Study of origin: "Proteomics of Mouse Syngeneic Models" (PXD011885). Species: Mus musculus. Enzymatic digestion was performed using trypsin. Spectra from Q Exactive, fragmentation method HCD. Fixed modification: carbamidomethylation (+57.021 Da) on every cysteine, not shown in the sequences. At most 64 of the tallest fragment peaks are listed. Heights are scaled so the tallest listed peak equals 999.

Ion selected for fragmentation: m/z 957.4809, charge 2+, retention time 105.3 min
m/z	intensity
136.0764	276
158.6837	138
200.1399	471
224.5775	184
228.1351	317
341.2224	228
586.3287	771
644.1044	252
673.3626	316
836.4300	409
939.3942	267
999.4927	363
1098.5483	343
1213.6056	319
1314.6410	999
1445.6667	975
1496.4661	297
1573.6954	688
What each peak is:
mz,ion
136.0764,imm Y
200.1399,a2
228.1351,b2
341.2224,b3
586.3287,y5
673.3626,y6
836.4300,y7
999.4927,y8
1098.5483,y9
1213.6056,y10
1314.6410,y11
1445.6667,y12
Putative IDs:
1. NLLQMTDVYYSPTNVR (very strong, 99%)
Formula: C84H132N22O27S | Calculated mass: 1912.9353 Da | Bonds covered: 10 of 15 | Measured neutral mass: 1912.947 Da